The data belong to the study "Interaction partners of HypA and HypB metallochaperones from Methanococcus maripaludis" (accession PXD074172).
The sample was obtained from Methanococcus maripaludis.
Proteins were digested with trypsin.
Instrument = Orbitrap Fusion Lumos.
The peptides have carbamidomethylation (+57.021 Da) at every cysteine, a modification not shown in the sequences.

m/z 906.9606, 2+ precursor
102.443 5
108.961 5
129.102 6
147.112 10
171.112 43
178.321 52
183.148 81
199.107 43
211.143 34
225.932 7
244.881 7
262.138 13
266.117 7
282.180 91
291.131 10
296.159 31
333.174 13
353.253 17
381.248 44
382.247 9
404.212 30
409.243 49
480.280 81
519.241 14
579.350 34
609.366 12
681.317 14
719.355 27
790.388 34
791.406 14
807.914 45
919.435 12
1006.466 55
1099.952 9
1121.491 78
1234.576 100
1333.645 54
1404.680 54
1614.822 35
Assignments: none made
Peptide candidates: no peptide assigned